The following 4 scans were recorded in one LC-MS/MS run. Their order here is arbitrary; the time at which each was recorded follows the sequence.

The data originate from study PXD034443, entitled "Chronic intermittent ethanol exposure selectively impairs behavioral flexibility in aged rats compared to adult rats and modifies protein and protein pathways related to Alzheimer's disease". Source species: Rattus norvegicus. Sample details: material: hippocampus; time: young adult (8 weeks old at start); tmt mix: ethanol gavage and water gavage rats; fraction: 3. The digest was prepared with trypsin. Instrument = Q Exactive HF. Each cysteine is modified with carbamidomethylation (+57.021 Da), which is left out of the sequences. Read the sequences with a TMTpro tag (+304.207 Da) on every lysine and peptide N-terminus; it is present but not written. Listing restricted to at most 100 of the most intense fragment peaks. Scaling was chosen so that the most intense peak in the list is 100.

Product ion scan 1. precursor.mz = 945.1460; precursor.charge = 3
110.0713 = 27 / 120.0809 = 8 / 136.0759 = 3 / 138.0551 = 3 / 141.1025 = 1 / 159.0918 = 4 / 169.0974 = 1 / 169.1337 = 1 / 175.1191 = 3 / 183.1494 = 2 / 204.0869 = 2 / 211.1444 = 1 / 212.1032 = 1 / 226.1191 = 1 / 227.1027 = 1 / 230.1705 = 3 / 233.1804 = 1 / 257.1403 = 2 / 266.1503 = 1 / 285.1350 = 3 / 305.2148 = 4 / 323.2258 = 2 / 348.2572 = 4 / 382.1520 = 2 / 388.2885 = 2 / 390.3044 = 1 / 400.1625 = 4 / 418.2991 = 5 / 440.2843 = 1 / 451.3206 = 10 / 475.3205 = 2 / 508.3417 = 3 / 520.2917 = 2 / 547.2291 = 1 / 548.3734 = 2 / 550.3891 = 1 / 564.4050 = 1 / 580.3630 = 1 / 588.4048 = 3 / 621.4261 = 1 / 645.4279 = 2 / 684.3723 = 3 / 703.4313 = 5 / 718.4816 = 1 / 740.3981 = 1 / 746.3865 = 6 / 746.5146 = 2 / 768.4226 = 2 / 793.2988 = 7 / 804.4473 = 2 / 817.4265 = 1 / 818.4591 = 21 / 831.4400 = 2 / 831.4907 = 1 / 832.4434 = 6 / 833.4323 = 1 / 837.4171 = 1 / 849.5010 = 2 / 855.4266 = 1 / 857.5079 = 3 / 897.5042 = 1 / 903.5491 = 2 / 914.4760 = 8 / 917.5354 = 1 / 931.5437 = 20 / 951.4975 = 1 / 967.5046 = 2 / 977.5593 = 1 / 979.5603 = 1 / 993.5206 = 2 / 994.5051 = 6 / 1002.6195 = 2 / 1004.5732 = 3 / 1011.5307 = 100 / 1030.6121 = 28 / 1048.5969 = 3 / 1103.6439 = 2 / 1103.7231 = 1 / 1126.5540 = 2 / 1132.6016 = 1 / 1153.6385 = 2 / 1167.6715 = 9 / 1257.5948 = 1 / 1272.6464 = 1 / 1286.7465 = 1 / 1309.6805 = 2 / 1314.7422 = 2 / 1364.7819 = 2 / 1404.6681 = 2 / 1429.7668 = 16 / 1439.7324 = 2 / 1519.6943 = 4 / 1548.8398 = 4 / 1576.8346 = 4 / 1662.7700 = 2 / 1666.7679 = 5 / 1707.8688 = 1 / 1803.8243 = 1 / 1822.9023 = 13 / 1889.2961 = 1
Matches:
- LGIDDLVHFDFMDPPAPETLMR (firm)
Labelled peaks: 110.0713 -> imm H, 120.0809 -> imm F, 141.1025 -> PA-CO internal, 169.0974 -> PA internal, 175.1191 -> y1, 227.1027 -> PE internal, 257.1403 -> HF-CO internal, 266.1503 -> PPA internal, 285.1350 -> HF internal, 305.2148 -> whole tag, 390.3044 -> a1, 400.1625 -> HFD internal, 418.2991 -> b1, 475.3205 -> b2, 520.2917 -> y4, 547.2291 -> HFDF internal, 588.4048 -> b3, 703.4313 -> b4, 746.3865 -> y6, 817.4265 -> y7, 818.4591 -> b5, 903.5491 -> a6, 914.4760 -> y8, 931.5437 -> b6, 993.5206 -> y9-H2O, 994.5051 -> y9-NH3, 1002.6195 -> a7, 1011.5307 -> y9, 1030.6121 -> b7, 1126.5540 -> y10, 1167.6715 -> b8, 1257.5948 -> y11, 1286.7465 -> a9, 1314.7422 -> b9, 1404.6681 -> y12, 1429.7668 -> b10, 1519.6943 -> y13, 1548.8398 -> a11, 1576.8346 -> b11, 1666.7679 -> y14, 1707.8688 -> b12, 1803.8243 -> y15, 1822.9023 -> b13
Retention time: 106.5 min

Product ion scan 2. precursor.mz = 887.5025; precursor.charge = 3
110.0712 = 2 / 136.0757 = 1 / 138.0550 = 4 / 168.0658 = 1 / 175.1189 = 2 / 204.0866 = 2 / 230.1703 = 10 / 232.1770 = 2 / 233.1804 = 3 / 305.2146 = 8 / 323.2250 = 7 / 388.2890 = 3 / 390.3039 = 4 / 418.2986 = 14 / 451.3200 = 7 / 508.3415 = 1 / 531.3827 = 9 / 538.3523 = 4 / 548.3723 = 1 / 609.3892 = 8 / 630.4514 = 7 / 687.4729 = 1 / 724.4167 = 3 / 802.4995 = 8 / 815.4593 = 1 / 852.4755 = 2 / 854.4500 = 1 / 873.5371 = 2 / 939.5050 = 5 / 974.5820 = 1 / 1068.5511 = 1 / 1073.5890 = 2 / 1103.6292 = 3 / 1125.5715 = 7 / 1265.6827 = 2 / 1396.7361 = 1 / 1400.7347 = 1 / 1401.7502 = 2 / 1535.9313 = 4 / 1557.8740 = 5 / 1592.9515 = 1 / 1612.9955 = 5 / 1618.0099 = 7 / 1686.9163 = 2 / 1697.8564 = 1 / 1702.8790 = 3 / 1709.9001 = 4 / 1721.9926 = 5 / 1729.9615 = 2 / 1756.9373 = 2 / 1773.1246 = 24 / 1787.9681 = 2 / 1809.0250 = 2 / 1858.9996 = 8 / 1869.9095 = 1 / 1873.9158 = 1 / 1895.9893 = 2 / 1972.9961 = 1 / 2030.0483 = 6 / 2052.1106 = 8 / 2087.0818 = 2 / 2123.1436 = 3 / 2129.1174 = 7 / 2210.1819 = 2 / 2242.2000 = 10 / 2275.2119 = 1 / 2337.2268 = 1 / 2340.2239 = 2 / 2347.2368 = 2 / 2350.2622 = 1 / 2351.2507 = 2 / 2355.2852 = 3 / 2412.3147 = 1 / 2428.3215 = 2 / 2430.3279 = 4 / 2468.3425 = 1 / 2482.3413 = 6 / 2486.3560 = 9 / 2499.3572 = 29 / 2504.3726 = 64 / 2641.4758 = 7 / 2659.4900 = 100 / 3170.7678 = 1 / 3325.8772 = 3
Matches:
- IIVGDATEKGESQDASK (firm)
Labelled peaks: 305.2146 -> whole tag, 390.3039 -> a1, 418.2986 -> b1, 451.3200 -> y1, 531.3827 -> b2, 538.3523 -> y2, 609.3892 -> y3, 630.4514 -> b3, 687.4729 -> b4, 724.4167 -> y4, 802.4995 -> b5, 852.4755 -> y5, 873.5371 -> b6, 939.5050 -> y6, 974.5820 -> b7, 1068.5511 -> y7, 1103.6292 -> b8, 1125.5715 -> y8, 1535.9313 -> b9, 1557.8740 -> y9, 1592.9515 -> b10, 1686.9163 -> y10, 1721.9926 -> b11, 1787.9681 -> y11, 1809.0250 -> b12, 1858.9996 -> y12, 2052.1106 -> b14, 2123.1436 -> b15, 2210.1819 -> b16
Retention time: 63.4 min

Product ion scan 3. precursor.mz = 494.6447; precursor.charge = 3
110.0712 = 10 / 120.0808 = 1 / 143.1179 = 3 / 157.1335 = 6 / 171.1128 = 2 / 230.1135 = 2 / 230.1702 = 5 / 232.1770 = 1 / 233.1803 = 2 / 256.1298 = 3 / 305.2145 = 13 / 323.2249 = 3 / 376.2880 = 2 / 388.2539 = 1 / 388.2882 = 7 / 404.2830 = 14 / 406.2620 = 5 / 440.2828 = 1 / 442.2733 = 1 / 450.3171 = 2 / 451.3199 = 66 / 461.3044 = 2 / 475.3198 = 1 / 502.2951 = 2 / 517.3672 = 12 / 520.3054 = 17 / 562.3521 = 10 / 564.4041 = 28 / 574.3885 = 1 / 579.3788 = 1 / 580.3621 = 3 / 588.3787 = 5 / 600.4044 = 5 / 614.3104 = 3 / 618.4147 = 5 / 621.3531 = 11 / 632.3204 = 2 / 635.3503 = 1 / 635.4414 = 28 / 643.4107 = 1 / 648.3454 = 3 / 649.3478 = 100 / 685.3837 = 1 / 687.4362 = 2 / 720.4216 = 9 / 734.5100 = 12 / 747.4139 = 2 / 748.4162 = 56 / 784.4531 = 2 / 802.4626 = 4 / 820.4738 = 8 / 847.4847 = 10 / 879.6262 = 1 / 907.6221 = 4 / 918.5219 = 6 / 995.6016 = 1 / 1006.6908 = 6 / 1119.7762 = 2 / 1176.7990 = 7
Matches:
- TNEVVAIK (firm)
Labelled peaks: 143.1179 -> VA-CO internal, 171.1128 -> VA internal, 305.2145 -> whole tag, 406.2620 -> b1, 451.3199 -> y1, 502.2951 -> b2-H2O, 520.3054 -> b2, 564.4041 -> y2, 618.4147 -> y3-NH3, 621.3531 -> a3, 632.3204 -> b3-NH3, 635.4414 -> y3, 649.3478 -> b3, 720.4216 -> a4, 734.5100 -> y4, 748.4162 -> b4, 847.4847 -> b5, 918.5219 -> b6
Retention time: 64.6 min

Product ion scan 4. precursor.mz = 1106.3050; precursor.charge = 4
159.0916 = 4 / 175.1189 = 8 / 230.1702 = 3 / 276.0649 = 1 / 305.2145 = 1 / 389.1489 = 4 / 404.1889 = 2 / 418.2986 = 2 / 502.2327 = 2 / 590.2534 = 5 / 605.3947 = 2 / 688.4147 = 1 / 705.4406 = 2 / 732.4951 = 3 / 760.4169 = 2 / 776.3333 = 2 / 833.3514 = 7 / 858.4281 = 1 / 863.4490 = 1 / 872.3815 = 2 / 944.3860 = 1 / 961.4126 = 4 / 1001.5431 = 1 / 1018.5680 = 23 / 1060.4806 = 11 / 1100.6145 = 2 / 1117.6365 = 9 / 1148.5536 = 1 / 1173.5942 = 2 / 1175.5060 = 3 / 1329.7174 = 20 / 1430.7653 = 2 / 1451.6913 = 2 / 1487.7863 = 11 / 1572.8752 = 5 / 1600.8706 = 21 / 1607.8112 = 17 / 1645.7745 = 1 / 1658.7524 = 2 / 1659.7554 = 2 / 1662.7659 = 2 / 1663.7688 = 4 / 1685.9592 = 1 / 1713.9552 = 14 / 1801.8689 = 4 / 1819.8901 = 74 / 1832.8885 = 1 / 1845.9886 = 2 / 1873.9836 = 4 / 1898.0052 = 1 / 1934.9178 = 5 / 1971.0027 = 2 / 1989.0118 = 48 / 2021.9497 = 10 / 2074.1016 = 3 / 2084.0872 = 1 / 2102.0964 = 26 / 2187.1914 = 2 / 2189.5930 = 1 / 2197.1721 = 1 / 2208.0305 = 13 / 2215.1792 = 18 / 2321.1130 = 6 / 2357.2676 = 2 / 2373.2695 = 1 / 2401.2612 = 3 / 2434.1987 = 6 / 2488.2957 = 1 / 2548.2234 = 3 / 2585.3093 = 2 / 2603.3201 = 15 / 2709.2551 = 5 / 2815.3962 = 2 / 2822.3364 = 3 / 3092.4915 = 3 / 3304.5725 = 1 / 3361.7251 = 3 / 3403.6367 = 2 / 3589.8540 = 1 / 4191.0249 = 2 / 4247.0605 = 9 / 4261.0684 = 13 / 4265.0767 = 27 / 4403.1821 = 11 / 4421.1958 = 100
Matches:
- IMRPTDVPDTGLLCDLLWSDPDKDVQGWGENDR (firm)
Labelled peaks: 159.0916 -> imm W, 175.1189 -> y1, 276.0649 -> CD internal, 305.2145 -> whole tag, 389.1489 -> LCD internal, 404.1889 -> y3, 418.2986 -> b1, 502.2327 -> LLCD internal, 590.2534 -> y5, 688.4147 -> b3-NH3, 705.4406 -> b3, 760.4169 -> DPDK internal, 776.3333 -> y6, 833.3514 -> y7, 944.3860 -> y8-NH3, 961.4126 -> y8, 1001.5431 -> b6-NH3, 1018.5680 -> b6, 1060.4806 -> y9, 1100.6145 -> b7-NH3, 1117.6365 -> b7, 1175.5060 -> y10, 1329.7174 -> b9, 1430.7653 -> b10, 1487.7863 -> b11, 1572.8752 -> a12, 1600.8706 -> b12, 1607.8112 -> y11, 1685.9592 -> a13, 1713.9552 -> b13, 1801.8689 -> y13-H2O, 1819.8901 -> y13, 1845.9886 -> a14, 1873.9836 -> b14, 1934.9178 -> y14, 1971.0027 -> b15-H2O, 1989.0118 -> b15, 2021.9497 -> y15, 2074.1016 -> a16, 2084.0872 -> b16-H2O, 2102.0964 -> b16, 2187.1914 -> a17, 2197.1721 -> b17-H2O, 2208.0305 -> y16, 2215.1792 -> b17, 2321.1130 -> y17, 2373.2695 -> a18, 2401.2612 -> b18, 2434.1987 -> y18, 2488.2957 -> b19, 2585.3093 -> b20-H2O, 2603.3201 -> b20, 2709.2551 -> y20, 2815.3962 -> b22, 2822.3364 -> y21, 3589.8540 -> b26
Retention time: 103.0 min